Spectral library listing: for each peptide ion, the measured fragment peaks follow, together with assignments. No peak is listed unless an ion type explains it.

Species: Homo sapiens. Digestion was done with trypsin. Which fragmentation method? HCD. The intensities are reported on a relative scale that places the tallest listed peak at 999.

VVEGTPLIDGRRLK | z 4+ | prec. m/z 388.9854
-----
mz 102.055, i 83, ion imm(E)
mz 129.102, i 154, ion y1-H2O
mz 130.087, i 58, ion y1-NH3
mz 147.113, i 87, ion y1
mz 159.077, i 46, ion internal-GT
mz 169.061, i 119, ion internal-EG-H2O
mz 171.149, i 626, ion a2
mz 183.149, i 279, ion internal-PL-CO
mz 187.071, i 60, ion internal-EG
mz 199.144, i 315, ion b2
mz 199.180, i 76, ion internal-LI-CO
mz 201.123, i 176, ion internal-VE-CO
mz 211.144, i 174, ion internal-PL
mz 227.175, i 51, ion internal-LI
mz 229.119, i 144, ion internal-VE
mz 286.139, i 88, ion internal-VEG
mz 306.701, i 183, ion y5-NH3++
mz 315.214, i 999, ion y5++
mz 356.561, i 320, ion y9+++
mz 372.727, i 192, ion y6++
mz 385.210, i 72, ion b4
mz 387.186, i 67, ion internal-VEGT
mz 420.260, i 55, ion y7-H2O++
mz 420.757, i 114, ion y7-NH3++
mz 429.269, i 926, ion y7++
mz 439.255, i 96, ion internal-PLID
mz 468.244, i 72, ion b5-H2O
mz 476.804, i 60, ion y8-H2O++
mz 477.299, i 120, ion y8-NH3++
mz 485.811, i 982, ion y8++
mz 486.253, i 53, ion b5
mz 525.331, i 76, ion y9-H2O++
mz 525.827, i 181, ion y9-NH3++
mz 534.338, i 946, ion y9++
mz 604.366, i 81, ion y11-H2O++
mz 612.400, i 70, ion y5-NH3
mz 613.374, i 179, ion y11++
mz 629.419, i 67, ion y5
mz 668.888, i 93, ion y12-H2O++
mz 677.894, i 105, ion y12++
mz 727.422, i 110, ion y13++
mz 840.504, i 77, ion y7-NH3
-----
Confidence: secure, 99%

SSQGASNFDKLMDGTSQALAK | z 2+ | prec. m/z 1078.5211
-----
mz 101.072, i 303, ion imm(Q)
mz 120.082, i 95, ion imm(F)
mz 129.103, i 408, ion y1-H2O
mz 130.087, i 171, ion y1-NH3
mz 147.113, i 344, ion y1
mz 200.140, i 132, ion y2-H2O
mz 201.124, i 51, ion y2-NH3
mz 202.083, i 55, ion internal-SN
mz 216.099, i 162, ion internal-SQ
mz 218.150, i 423, ion y2
mz 285.121, i 58, ion b3-H2O
mz 287.136, i 54, ion internal-SQA
mz 331.235, i 365, ion y3
mz 342.145, i 51, ion b4-H2O
mz 360.152, i 192, ion b4
mz 402.273, i 331, ion y4
mz 413.182, i 49, ion b5-H2O
mz 431.191, i 109, ion b5
mz 617.363, i 261, ion y6
mz 762.315, i 49, ion b8-NH3
mz 775.433, i 999, ion y8
mz 779.337, i 121, ion b8
mz 863.422, i 53, ion y16++
mz 868.881, i 58, ion b17-H2O++
mz 873.428, i 52, ion y9-NH3
mz 877.333, i 51, ion b9-NH3
mz 890.459, i 427, ion y9
mz 904.898, i 119, ion b18-NH3++
mz 913.415, i 144, ion b18++
mz 927.450, i 168, ion y18++
mz 961.446, i 118, ion b19-NH3++
mz 982.978, i 55, ion y19-NH3++
mz 1021.502, i 495, ion y10
mz 1069.519, i 209, ion prec-H2O++
mz 1070.006, i 263, ion prec-NH3++
mz 1134.581, i 332, ion y11
mz 1262.669, i 183, ion y12
mz 1266.583, i 112, ion b12
mz 1364.604, i 56, ion b13-NH3
mz 1365.598, i 65, ion b13-NH3 isotope
mz 1377.698, i 175, ion y13
mz 1381.616, i 425, ion b13
mz 1524.771, i 129, ion y14
mz 1725.842, i 51, ion y16
-----
Confidence: secure, 99%

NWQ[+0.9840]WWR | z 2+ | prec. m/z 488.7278
-----
mz 158.093, i 53, ion y1-NH3
mz 159.092, i 529, ion imm(W)
mz 175.119, i 344, ion y1
mz 273.135, i 700, ion a2
mz 283.119, i 48, ion b2-H2O
mz 284.102, i 142, ion b2-NH3
mz 301.131, i 187, ion b2
mz 344.173, i 91, ion y2-NH3
mz 361.199, i 220, ion y2
mz 430.171, i 56, ion b3
mz 480.214, i 107, ion prec-NH3++
mz 547.278, i 669, ion y3
mz 658.311, i 211, ion y4-H2O
mz 676.321, i 999, ion y4
-----
Confidence: secure, 99%

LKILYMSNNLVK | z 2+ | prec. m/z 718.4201
-----
mz 129.102, i 999, ion y1-H2O
mz 130.085, i 22, ion y1-NH3
mz 136.076, i 34, ion imm(Y)
mz 147.113, i 28, ion y1
mz 225.159, i 42, ion b2-NH3
mz 242.186, i 473, ion b2
mz 246.181, i 43, ion y2
mz 277.156, i 42, ion internal-LY
mz 337.258, i 134, ion b3-H2O
mz 355.270, i 454, ion b3
mz 390.241, i 48, ion internal-ILY
mz 468.352, i 146, ion b4
mz 518.333, i 48, ion internal-KILY
mz 539.291, i 37, ion b9++
mz 587.349, i 42, ion y5
mz 631.420, i 50, ion b5
mz 661.878, i 185, ion y11++
mz 674.384, i 288, ion y6
mz 709.899, i 39, ion prec-NH3++
mz 805.426, i 407, ion y7
mz 968.488, i 794, ion y8
mz 1081.571, i 709, ion y9
mz 1194.653, i 597, ion y10
-----
Confidence: secure, 99%

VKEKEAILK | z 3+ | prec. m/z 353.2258
-----
mz 102.055, i 24, ion imm(E)
mz 129.103, i 999, ion y1-H2O
mz 130.087, i 317, ion y1-NH3
mz 147.113, i 376, ion y1
mz 228.171, i 26, ion b2
mz 242.188, i 29, ion y2-H2O
mz 260.197, i 175, ion y2
mz 314.174, i 37, ion internal-EAI
mz 373.282, i 34, ion y3
mz 386.242, i 24, ion internal-KEK
mz 406.749, i 77, ion y7-H2O++
mz 444.318, i 59, ion y4
mz 471.292, i 37, ion y8-NH3++
mz 479.801, i 91, ion y8++
mz 555.352, i 31, ion y5-H2O
mz 573.365, i 61, ion y5
mz 701.456, i 51, ion y6
mz 798.477, i 24, ion b7
mz 812.488, i 57, ion y7-H2O
mz 830.502, i 77, ion y7
-----
Confidence: secure, 99%